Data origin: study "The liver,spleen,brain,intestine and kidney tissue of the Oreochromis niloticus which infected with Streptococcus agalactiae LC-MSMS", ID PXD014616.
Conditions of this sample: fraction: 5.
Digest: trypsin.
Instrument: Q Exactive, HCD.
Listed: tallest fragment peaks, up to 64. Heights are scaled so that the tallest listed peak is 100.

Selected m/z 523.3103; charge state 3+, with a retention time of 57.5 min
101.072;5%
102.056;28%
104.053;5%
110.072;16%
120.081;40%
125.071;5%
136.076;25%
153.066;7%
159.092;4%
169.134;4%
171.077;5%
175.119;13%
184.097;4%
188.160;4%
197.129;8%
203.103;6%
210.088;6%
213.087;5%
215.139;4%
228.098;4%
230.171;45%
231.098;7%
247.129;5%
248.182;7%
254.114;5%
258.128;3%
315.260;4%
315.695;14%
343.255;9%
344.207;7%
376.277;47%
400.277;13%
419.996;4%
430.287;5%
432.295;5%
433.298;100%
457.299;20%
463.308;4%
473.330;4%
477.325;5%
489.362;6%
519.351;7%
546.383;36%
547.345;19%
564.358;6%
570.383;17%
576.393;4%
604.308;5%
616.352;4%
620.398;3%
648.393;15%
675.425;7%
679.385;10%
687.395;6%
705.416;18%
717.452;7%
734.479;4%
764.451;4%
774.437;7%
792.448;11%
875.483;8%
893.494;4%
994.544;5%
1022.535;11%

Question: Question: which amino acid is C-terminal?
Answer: Lysine, K.

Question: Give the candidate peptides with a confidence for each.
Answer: [TMT6plex]-LGFTGSTEIGK[TMT6plex]
P(correct): 0.99
Also possible: -

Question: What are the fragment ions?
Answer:
102.056,imm(E)
120.081,imm(F)
203.103,internal TE-CO
213.087,internal TE-H2O
230.171,intact tag
231.098,internal TE
315.260,a1
343.255,b1
376.277,y1
400.277,b2
433.298,y2
519.351,a3
546.383,y3
547.345,b3
620.398,a4
648.393,b4
675.425,y4
705.416,b5
764.451,a6
774.437,b6-H2O
792.448,b6
875.483,b7-H2O
893.494,b7
994.544,a8
1022.535,b8

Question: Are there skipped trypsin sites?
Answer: No.